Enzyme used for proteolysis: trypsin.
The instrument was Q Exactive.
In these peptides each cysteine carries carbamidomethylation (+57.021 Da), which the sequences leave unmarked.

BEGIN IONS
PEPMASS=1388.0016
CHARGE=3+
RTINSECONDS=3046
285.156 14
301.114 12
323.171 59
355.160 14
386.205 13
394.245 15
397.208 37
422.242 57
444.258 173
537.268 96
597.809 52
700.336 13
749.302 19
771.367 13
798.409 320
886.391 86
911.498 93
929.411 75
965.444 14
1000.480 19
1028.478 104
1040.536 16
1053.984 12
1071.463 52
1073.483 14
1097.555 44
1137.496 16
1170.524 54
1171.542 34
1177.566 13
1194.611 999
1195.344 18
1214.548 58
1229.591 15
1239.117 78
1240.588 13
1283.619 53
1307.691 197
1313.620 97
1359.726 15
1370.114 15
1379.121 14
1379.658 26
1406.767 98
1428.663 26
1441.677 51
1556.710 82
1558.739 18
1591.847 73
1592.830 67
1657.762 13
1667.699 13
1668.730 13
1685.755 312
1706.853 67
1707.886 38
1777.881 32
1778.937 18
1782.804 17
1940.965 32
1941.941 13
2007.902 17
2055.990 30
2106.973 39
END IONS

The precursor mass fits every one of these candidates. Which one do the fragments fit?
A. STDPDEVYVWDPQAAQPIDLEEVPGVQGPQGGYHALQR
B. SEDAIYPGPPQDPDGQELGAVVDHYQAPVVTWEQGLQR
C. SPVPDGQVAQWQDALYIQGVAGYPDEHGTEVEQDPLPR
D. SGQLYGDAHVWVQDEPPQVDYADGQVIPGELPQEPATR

Candidate D, SGQLYGDAHVWVQDEPPQVDYADGQVIPGELPQEPATR.

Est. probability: 0.99
Peak labels: {"444.258": "y4", "798.409": "y7 +PQE", "911.498": "y8 +L", "1040.536": "y9 +E", "1097.555": "y10 +G", "1194.611": "y11 +P", "597.809": "y11 2+", "1307.691": "y12 +I", "1406.767": "y13 +V", "1591.847": "y15 +GQ", "1706.853": "y16 +D", "1777.881": "y17 +A", "1940.965": "y18 +Y", "2055.990": "y19 +D", "1239.117": "y23 2+", "386.205": "b4", "929.411": "b9", "1028.478": "b10 +V", "1214.548": "b11 +W", "1313.620": "b12 +V", "1441.677": "b13 +Q", "1556.710": "b14 +D", "1685.755": "b15 +E", "1782.804": "b16 +P", "2007.902": "b18 +PQ", "2106.973": "b19 +V", "1053.984": "b19 2+", "1177.566": "y11-NH3", "1558.739": "y28-H2O 2+", "1668.730": "b15-NH3", "1370.114": "b25-NH3 2+", "1000.480": "a10", "1657.762": "a15", "285.156": "internal-GQV", "301.114": "internal-DGQ", "323.171": "internal-PPQ", "355.160": "internal-PQE", "397.208": "internal-IPGE", "422.242": "internal-PPQV", "537.268": "internal-PPQVD"}